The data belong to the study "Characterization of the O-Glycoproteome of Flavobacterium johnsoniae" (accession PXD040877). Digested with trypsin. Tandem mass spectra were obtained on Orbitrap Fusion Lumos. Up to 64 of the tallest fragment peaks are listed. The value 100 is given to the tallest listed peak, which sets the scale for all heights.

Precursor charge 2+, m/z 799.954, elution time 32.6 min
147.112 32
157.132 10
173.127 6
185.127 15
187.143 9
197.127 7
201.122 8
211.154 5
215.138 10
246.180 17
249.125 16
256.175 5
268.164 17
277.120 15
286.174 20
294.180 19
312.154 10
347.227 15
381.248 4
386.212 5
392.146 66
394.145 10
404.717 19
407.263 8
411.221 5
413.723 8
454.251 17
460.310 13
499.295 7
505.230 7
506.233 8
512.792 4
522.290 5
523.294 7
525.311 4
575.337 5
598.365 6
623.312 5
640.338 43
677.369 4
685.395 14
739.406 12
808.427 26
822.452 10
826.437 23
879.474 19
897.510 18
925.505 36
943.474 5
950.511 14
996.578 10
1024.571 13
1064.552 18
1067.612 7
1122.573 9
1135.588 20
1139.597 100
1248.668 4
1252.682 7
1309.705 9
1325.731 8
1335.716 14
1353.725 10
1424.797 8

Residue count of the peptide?
Residue count: 15.

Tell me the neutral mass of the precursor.
1597.893 Da, found by subtracting 1.00728 from the m/z and multiplying the difference by 2.

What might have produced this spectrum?
RVPTADVSVVDLTVK
Confidence: high
Next best: n/a

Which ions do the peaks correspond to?
147.112 → y1
173.127 → int(TV-28)
187.143 → int(LT-28)
197.127 → int(VP)
201.122 → int(TV)
215.138 → int(LT)
246.180 → y2
256.175 → b2
268.164 → int(VSV-18)
286.174 → int(VSV)
347.227 → y3
404.717 → b8-18^2
413.723 → b8^2
454.251 → b9-18^2
460.310 → y4
512.792 → b10^2
525.311 → b5
575.337 → y5
623.312 → b6-17
640.338 → b6
677.369 → b13^2
739.406 → b7
808.427 → b8-18
826.437 → b8
897.510 → a9
925.505 → b9
996.578 → a10
1024.571 → b10
1122.573 → b11-17
1139.597 → b11
1252.682 → b12
1325.731 → y13-18
1335.716 → b13-18
1353.725 → b13
1424.797 → y14-18

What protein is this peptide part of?
Glyceraldehyde-3-phosphate dehydrogenase (Fjoh_4590, A5FB24), residues 233 to 247.